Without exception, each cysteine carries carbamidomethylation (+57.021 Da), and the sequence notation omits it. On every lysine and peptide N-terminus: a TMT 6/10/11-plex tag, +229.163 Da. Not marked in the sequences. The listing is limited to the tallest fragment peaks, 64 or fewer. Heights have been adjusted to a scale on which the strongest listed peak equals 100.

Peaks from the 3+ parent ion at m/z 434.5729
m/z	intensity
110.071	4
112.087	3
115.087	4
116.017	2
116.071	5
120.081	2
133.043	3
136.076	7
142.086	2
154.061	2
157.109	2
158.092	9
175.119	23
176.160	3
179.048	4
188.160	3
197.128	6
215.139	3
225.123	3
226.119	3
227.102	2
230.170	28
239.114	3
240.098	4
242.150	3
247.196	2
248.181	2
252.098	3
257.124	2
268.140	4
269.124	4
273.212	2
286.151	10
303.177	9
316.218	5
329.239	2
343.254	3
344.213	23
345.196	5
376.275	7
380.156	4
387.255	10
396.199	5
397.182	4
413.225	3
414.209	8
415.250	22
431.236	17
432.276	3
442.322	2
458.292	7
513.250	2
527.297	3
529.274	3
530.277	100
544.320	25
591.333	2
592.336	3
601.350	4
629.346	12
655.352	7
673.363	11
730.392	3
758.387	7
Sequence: NADVELQQR
How sure: firm
PTMs: only the fixed ones
Elemental formula: C51[13C]4H93N16[15N]O19
Monoisotopic mass: 1300.6938 Da
Precursor error: +2.3 ppm
Share of listed intensity explained: 72%
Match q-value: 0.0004
Observed mass: 1300.697 Da
Stretches of unproven order: none
Annotated peaks:
- y1, 175.119
- y2, 303.177
- y3, 431.236
- y4, 544.320
- y5, 673.363
- b1, 344.213
- b2, 415.250
- b3, 530.277
- b4, 629.346
- b5, 758.387
- y1-H2O, 157.109
- y1-NH3, 158.092
- y2-NH3, 286.151
- y3-H2O, 413.225
- y3-NH3, 414.209
- y4-NH3, 527.297
- y5-H2O, 655.352
- b3-NH3, 513.250
- a1, 316.218
- a2, 387.255
- a4, 601.350
- a5, 730.392
- LQ internal, 242.150
- QQ internal, 257.124
- imm R-NH3, 112.087
- intact tag, 230.170

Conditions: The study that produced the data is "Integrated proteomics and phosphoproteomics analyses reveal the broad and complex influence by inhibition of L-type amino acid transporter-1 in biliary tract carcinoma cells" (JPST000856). The sample under study is from Homo sapiens. Sample details: strain: KKU-100; material: biliary tract cancer cells; extract: whole proteome. Proteins were digested with trypsin. Source instrument: Q Exactive.